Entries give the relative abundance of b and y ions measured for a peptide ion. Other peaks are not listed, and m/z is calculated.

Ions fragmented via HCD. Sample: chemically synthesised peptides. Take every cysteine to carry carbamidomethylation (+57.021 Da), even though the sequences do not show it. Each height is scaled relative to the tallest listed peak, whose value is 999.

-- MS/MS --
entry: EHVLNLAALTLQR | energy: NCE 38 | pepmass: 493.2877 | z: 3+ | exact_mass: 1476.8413
m/e;I;assignment
175.119;281;y1
259.158;8;y4^2
267.109;396;b2
297.156;30;b5^2
303.178;172;y2
353.698;18;b6^2
366.177;464;b3
416.262;339;y3
479.261;150;b4
517.309;999;y4
593.304;620;b5
630.393;476;y5
701.430;946;y6
706.388;503;b6
772.468;173;y7
777.425;146;b7
848.462;111;b8

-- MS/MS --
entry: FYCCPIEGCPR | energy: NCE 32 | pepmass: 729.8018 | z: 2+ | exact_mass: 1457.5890
m/e;I;assignment
175.119;126;y1
272.172;76;y2
311.139;183;b2
414.705;65;y7^2
432.202;34;y3
471.170;125;b3
489.224;212;y4
494.721;38;y8^2
618.266;171;y5
731.350;54;y6
828.403;999;y7
988.434;345;y8
1148.465;339;y9

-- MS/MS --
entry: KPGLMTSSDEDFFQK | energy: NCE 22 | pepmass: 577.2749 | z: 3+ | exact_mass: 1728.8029
m/e;I;assignment
147.113;314;y1
226.155;56;b2
275.171;155;y2
285.158;58;y4^2
314.678;91;b6^2
342.671;92;y5^2
358.194;55;b7^2
396.261;182;b4
401.710;79;b8^2
407.193;85;y6^2
422.240;383;y3
459.223;476;b9^2
464.706;201;y7^2
508.222;313;y8^2
523.745;346;b10^2
527.301;311;b5
551.738;156;y9^2
569.308;513;y4
581.258;371;b11^2
602.262;71;y10^2
628.349;376;b6
654.792;132;b12^2
667.782;30;y11^2
684.335;999;y5
715.381;495;b7
728.327;106;b13^2
792.356;108;b14^2
802.413;338;b8
813.378;695;y6
917.440;328;b9
928.405;639;y7
1015.437;285;y8
1046.482;49;b10
1102.469;112;y9
1161.509;113;b11
1203.516;23;y10
1308.578;64;b12

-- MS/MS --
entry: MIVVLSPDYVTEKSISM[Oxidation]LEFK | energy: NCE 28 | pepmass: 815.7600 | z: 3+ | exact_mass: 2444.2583
m/e;I;assignment
147.113;72;y1
245.132;832;b2
294.181;109;y2
344.200;604;b3
443.269;225;b4
536.308;27;y4
556.353;30;b5
714.376;22;y12^2
770.375;67;y6
795.908;116;y13^2
853.421;60;y14^2
901.948;685;y15^2
945.464;999;y16^2
955.486;21;b17^2
970.491;193;y8
1002.006;955;y17^2
1051.540;641;y18^2
1098.586;56;y9
1101.074;627;y19^2
1328.677;82;y11
1427.745;25;y12

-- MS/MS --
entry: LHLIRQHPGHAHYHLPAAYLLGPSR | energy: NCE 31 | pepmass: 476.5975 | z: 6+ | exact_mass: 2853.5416
m/e;I;assignment
175.119;125;y1
180.106;177;y3^2
208.616;108;y4^2
251.150;101;b2
262.151;142;y2
265.158;12;y5^2
359.204;303;y3
364.234;47;b3
416.225;999;y4
449.772;32;b7^2
529.309;298;y5
566.634;335;b14^3
595.339;158;b10^2
604.329;387;b15^3
636.680;95;b16^3
660.359;613;b17^3
684.038;500;b18^3
699.387;55;b12^2
729.399;88;y13^2
738.392;20;b19^3
780.918;93;b13^2
849.448;191;b14^2
898.537;67;b7
905.990;272;b15^2
990.035;29;b17^2
1025.553;81;b18^2
1107.085;16;b19^2

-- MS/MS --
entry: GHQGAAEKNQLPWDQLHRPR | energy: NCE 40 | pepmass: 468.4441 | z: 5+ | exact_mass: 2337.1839
m/e;I;assignment
175.119;919;y1
195.088;921;b2
272.172;544;y2
283.169;113;y4^2
323.146;273;b3
380.168;82;b4
403.741;500;y6^2
447.215;142;b9^2
451.205;174;b5
461.254;365;y7^2
511.244;199;b10^2
522.242;193;b6
554.294;507;y8^2
565.332;189;y4
567.786;75;b11^2
602.820;999;y9^2
651.284;205;b7

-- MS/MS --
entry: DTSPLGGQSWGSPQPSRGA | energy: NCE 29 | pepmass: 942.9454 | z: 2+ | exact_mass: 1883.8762
m/e;I;assignment
303.178;43;y3
401.167;53;b4
487.262;999;y5
514.251;35;b5
571.272;40;b6
615.321;37;y6
712.374;772;y7
756.352;58;b8
791.392;655;y16^2
799.406;287;y8
834.908;136;y17^2
856.427;739;y9
1042.506;327;y10
1129.538;447;y11
1257.597;132;y12
1314.619;212;y13
1371.640;519;y14
1581.777;111;y16

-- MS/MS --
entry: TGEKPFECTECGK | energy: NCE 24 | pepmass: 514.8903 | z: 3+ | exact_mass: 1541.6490
m/e;I;assignment
147.113;46;y1
159.076;329;b2
204.134;44;y2
288.119;88;b3
297.631;96;y5^2
330.671;65;b6^2
364.165;164;y3
377.647;299;y6^2
395.193;365;b7^2
416.214;36;b4
442.168;72;y7^2
475.208;219;b8^2
493.208;324;y4
525.732;36;b9^2
564.228;91;y9^2
590.253;45;b10^2
594.255;715;y5
628.276;267;y10^2
660.335;180;b6
692.797;598;y11^2
721.308;999;y12^2
754.286;435;y6
789.378;228;b7
883.328;47;y7
949.408;37;b8
1127.450;88;y9

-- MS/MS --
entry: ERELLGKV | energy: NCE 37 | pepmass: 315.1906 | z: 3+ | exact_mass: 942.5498
m/e;I;assignment
118.086;84;y1
246.181;347;y2
286.151;999;b2
303.203;579;y3
415.194;898;b3
416.287;100;y4
528.278;115;b4

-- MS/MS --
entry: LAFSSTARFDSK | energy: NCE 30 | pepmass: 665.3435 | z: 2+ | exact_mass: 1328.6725
m/e;I;assignment
147.113;170;y1
185.128;482;b2
234.145;999;y2
332.197;135;b3
349.172;59;y3
419.229;30;b4
456.233;60;y8^2
496.240;22;y4
499.749;153;y9^2
573.283;853;y10^2
608.801;367;y11^2
652.341;54;y5
723.378;106;y6
824.426;185;y7
834.447;53;b8
911.458;410;y8
998.490;595;y9
1096.542;601;b10
1145.559;425;y10
1183.574;91;b11
1216.596;92;y11

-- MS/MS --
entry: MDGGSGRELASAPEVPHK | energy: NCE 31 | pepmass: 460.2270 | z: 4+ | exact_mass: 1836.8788
m/e;I;assignment
147.113;155;y1
247.075;231;b2
284.172;164;y2
304.096;24;b3
353.698;828;y6^2
381.224;999;y3
389.216;71;y7^2
395.661;26;b8^2
452.203;28;b9^2
480.293;212;y4
609.336;215;y5
706.388;760;y6
739.392;26;y14^2
767.902;24;y15^2
777.425;106;y7
790.315;19;b8
864.457;82;y8
903.399;28;b9
935.495;24;y9
974.436;64;b10
1061.468;46;b11
1132.505;59;b12

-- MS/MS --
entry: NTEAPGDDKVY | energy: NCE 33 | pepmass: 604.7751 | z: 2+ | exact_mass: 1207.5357
m/e;I;assignment
182.081;161;y1
216.098;938;b2
281.150;48;y2
345.140;298;b3
397.190;248;y7^2
409.245;125;y3
416.178;151;b4
432.709;23;y8^2
497.230;27;y9^2
513.230;727;b5
514.238;107;b10^2
524.271;88;y4
639.298;15;y5
696.320;78;y6
793.373;999;y7
864.410;313;y8
993.452;85;y9
1027.469;28;b10

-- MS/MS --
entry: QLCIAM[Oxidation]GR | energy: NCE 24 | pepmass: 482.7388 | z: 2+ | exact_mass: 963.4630
m/e;I;assignment
175.119;25;y1
232.140;155;y2
242.150;170;b2
282.152;24;y5^2
362.167;327;y6^2
379.176;201;y3
402.181;79;b3
418.710;40;y7^2
450.213;999;y4
515.265;9;b4
563.297;501;y5
723.328;789;y6
836.412;59;y7